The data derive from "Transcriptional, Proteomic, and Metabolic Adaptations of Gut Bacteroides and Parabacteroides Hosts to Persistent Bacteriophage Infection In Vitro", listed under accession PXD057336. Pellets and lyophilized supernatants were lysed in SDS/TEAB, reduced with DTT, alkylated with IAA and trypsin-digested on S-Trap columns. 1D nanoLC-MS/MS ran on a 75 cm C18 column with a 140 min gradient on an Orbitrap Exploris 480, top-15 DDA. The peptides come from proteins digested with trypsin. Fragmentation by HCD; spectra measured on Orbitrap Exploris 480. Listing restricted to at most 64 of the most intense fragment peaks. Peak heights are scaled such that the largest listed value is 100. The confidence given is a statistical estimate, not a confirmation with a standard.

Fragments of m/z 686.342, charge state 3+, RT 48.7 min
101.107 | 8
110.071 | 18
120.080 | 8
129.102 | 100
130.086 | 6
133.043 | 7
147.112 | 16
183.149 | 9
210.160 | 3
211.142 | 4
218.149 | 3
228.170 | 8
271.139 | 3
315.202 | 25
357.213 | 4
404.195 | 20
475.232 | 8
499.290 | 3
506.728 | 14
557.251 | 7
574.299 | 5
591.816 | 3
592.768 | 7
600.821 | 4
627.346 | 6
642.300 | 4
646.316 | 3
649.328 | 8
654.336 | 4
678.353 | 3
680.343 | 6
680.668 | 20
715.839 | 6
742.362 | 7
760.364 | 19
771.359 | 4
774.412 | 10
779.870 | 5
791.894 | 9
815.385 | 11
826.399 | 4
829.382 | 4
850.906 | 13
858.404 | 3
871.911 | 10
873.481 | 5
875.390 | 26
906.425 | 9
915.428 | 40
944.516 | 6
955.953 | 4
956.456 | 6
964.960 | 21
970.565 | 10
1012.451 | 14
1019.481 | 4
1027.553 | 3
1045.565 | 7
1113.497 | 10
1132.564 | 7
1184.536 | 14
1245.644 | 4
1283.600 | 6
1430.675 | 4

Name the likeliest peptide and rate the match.
* KVEAAQFVATHDGEVC(cam)PAK: 99%

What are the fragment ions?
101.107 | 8 [a1]
110.071 | 18 [immonium H]
120.080 | 8 [immonium F]
129.102 | 100 [y1-H2O]
130.086 | 6 [y1-NH3]
133.043 | 7 [immonium C(cam)]
147.112 | 16 [y1]
183.149 | 9 [n/a]
210.160 | 3 [b2-H2O]
211.142 | 4 [b2-NH3]
218.149 | 3 [y2]
228.170 | 8 [b2]
271.139 | 3 [int. AAQ]
315.202 | 25 [y3]
357.213 | 4 [b3]
404.195 | 20 [n/a]
475.232 | 8 [y4]
499.290 | 3 [b5]
506.728 | 14 [y9++]
557.251 | 7 [y10++]
574.299 | 5 [y5]
591.816 | 3 [b11++]
592.768 | 7 [y11++]
600.821 | 4 [n/a]
627.346 | 6 [b6]
642.300 | 4 [y12++]
646.316 | 3 [n/a]
649.328 | 8 [b12++]
654.336 | 4 [n/a]
678.353 | 3 [n/a]
680.343 | 6 [precursor-H2O+++]
680.668 | 20 [precursor-NH3+++]
715.839 | 6 [y13++]
742.362 | 7 [b14++]
760.364 | 19 [y7]
771.359 | 4 [y14-NH3++]
774.412 | 10 [b7]
779.870 | 5 [y14++]
791.894 | 9 [b15++]
815.385 | 11 [y15++]
826.399 | 4 [n/a]
829.382 | 4 [n/a]
850.906 | 13 [y16++]
858.404 | 3 [n/a]
871.911 | 10 [b16++]
873.481 | 5 [b8]
875.390 | 26 [y8]
906.425 | 9 [y17-H2O++]
915.428 | 40 [y17++]
944.516 | 6 [b9]
955.953 | 4 [b18++]
956.456 | 6 [b18++ M+1]
964.960 | 21 [y18++]
970.565 | 10 [n/a]
1012.451 | 14 [y9]
1019.481 | 4 [n/a]
1027.553 | 3 [b10-H2O]
1045.565 | 7 [b10]
1113.497 | 10 [y10]
1132.564 | 7 [n/a]
1184.536 | 14 [y11]
1245.644 | 4 [n/a]
1283.600 | 6 [y12]
1430.675 | 4 [y13]

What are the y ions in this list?
y1, y2, y3, y4, y5, y7, y8, y9, y10, y11, y12, y13, y14, y15, y16, y17 and y18.

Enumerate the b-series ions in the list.
b2, b3, b5, b6, b7, b8, b9, b10, b11, b12, b14, b15, b16 and b18.

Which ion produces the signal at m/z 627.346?
m/z 627.346: b6, the first 6 residues (KVEAAQ), charge 1+.